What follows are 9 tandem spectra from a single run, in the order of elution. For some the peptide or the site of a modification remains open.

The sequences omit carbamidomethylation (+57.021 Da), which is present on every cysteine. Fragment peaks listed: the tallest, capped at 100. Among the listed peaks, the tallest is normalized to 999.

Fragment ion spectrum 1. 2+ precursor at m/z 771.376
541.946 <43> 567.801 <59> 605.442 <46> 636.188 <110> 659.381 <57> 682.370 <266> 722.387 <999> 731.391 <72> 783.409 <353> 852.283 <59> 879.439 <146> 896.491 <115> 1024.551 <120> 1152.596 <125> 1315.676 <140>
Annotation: nothing assigned
Best match: unidentified

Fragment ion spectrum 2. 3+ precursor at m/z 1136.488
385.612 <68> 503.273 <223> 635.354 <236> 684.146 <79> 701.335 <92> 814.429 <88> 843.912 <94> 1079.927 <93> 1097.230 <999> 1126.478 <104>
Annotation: y5 503.27, b6 701.34, b7 814.43
Best match: ENKLESLVLTHLS[+79.9663]RCDS[+79.9663]DLCEMNAGMPK
Posterior probability: 0.25
Alternatives: ENKLESLVLT[+79.9663]HLSRCDS[+79.9663]DLCEMNAGMPK (confidence 0.15); ENKLESLVLT[+79.9663]HLS[+79.9663]RCDSDLCEMNAGMPK (confidence 0.10); other (confidence 0.50)
Positional isomers that this scan does not fully resolve.

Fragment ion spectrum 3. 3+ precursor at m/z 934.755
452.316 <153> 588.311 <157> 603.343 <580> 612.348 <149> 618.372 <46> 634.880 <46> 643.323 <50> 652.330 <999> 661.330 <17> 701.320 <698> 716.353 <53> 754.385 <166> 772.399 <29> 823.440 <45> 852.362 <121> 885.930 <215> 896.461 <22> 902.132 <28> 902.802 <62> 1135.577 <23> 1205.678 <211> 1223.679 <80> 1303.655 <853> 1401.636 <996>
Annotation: nothing assigned
Best match: unknown

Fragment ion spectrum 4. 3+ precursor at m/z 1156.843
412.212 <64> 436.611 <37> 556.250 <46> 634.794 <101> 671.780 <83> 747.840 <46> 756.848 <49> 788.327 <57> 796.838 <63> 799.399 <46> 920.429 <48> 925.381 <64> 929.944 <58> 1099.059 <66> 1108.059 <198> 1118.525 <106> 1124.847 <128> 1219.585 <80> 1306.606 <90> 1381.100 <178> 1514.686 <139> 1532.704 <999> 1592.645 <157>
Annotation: y11 1219.59, y12 1306.61, y14 1532.70, y17^2 929.94, b8 925.38, y7-H2O^2 412.21, y14-H2O 1514.69, b5-H3PO4 556.25, b14-H2O 1592.65, b14-H3PO4^2 756.85, b14-H2O^2 796.84
Best match: RTNS[+79.9663]DSALHQSTMTPTQPESFSSGSQDVHQK
Posterior probability: 0.25
Alternatives: RT[+79.9663]NSDSALHQSTMTPTQPESFSSGSQDVHQK (confidence 0.15); RTNSDS[+79.9663]ALHQSTMTPTQPESFSSGSQDVHQK (confidence 0.10); other (confidence 0.50)
Positional isomers that this scan does not fully resolve.

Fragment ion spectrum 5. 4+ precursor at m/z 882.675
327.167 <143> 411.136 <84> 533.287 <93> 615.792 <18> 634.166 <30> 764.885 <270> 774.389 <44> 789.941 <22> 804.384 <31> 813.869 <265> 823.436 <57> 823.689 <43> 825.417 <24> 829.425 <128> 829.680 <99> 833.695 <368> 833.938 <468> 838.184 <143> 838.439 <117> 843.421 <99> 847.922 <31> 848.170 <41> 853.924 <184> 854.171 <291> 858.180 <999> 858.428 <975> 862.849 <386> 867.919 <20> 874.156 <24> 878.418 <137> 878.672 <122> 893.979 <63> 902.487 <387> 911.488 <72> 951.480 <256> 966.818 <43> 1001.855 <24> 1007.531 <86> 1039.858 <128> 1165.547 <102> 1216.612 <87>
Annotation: y4 533.29, y12^2 774.39, y13^2 838.44, y15^2 951.48, y26^3 1039.86, b3 411.14, b10^2 615.79, b14^2 813.87, y13-H2O^2 829.43, y15-H3PO4^2 902.49, b14-H3PO4^2 764.89, b20-NH3^2 1165.55, prec-H3PO4^4 858.18, prec-NH3^4 878.42, prec-H3PO4^4+i 858.43, prec-NH3^4+i 878.67
Best match: SRS[+79.9663]PITTNHRPSPDPEQRPLRS[+79.9663]PLDNMIR
Posterior probability: 0.45
Alternatives: S[+79.9663]RSPITTNHRPSPDPEQRPLRS[+79.9663]PLDNMIR (confidence 0.10); other (confidence 0.45)
Positional isomers that this scan does not fully resolve.

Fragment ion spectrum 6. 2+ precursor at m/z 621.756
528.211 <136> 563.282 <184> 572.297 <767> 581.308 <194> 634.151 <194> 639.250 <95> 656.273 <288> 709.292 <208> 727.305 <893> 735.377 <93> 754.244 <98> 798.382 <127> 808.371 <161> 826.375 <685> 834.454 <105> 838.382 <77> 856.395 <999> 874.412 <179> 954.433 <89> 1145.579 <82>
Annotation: nothing assigned
Best match: unassigned

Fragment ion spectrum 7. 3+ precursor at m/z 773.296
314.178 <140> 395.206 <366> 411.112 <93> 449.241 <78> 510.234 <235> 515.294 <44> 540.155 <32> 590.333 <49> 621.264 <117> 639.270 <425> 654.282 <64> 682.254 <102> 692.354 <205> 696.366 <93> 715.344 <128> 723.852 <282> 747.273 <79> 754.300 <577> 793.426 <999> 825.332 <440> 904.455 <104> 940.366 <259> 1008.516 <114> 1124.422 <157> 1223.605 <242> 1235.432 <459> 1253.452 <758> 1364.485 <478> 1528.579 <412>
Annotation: y3 395.21, y4 510.23, y5 639.27, y6 754.30, y7 825.33, y8 940.37, y5-H2O 621.26, y10-H3PO4 1124.42, y11-H3PO4 1253.45, y13-H3PO4 1528.58
Best match: VVDYSQFQES[+79.9663]DDADEDYGR
Posterior probability: 0.95
Elemental formula: C94H133N24O43P
Cleavages seen: 6 of 18

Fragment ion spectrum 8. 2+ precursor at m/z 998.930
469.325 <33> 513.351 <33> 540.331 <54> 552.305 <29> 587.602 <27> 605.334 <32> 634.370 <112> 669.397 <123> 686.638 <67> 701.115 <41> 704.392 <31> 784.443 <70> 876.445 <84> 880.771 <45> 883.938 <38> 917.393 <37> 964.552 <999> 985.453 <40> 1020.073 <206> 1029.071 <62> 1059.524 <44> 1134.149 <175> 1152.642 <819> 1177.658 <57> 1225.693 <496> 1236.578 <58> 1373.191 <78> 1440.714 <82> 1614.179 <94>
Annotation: b5 540.33, b12 1236.58
Best match: VNRGLS[+79.9663]AQSTAATAT[+79.9663]M[+15.9949]GGK
Posterior probability: 0.10
Alternatives: VNRGLSAQS[+79.9663]TAATAT[+79.9663]M[+15.9949]GGK (confidence 0.10); VNRGLS[+79.9663]AQSTAAT[+79.9663]ATM[+15.9949]GGK (confidence 0.05); VNRGLSAQS[+79.9663]TAAT[+79.9663]ATM[+15.9949]GGK (confidence 0.05); other (confidence 0.70)
Positional isomers that this scan does not fully resolve.

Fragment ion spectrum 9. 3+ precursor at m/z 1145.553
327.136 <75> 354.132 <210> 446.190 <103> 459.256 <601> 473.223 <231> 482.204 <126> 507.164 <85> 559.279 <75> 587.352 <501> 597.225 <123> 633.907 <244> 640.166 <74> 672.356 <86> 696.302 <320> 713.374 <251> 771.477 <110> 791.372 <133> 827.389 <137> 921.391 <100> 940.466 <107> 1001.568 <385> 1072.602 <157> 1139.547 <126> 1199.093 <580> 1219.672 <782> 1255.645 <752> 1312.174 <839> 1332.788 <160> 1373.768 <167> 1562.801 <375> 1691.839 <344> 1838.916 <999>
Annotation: y4 459.26, y5 587.35, y7 771.48, y9 1001.57, y10 1072.60, y11 1219.67, y14 1562.80, y15 1691.84, y16 1838.92, y21^2 1199.09, y22^2 1255.65, y23^2 1312.17, b8-H3PO4 827.39, b9-H3PO4 940.47, prec-H2O^3 1139.55, int TTQD 446.19
Best match: SSS[+79.9663]QQDVILTTQDIFEDDIFATEAIKPSQK
Posterior probability: 0.40
Alternatives: SS[+79.9663]SQQDVILTTQDIFEDDIFATEAIKPSQK (confidence 0.35); S[+79.9663]SSQQDVILTTQDIFEDDIFATEAIKPSQK (confidence 0.10)
Positional isomers that this scan does not fully resolve.

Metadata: Sample species: Homo sapiens. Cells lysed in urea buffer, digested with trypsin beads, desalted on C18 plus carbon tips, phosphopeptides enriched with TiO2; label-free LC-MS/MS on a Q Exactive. Sample details: strain: MV4-11; material: acute myeloid leukaemia cell line cells; health: acute myeloid leukaemia; treatment: cytarabine; dose: 2 µM; time: 24 h; extract: phosphopeptide enrichment (TiO2). Cleavage enzyme: trypsin. Source instrument: Q Exactive.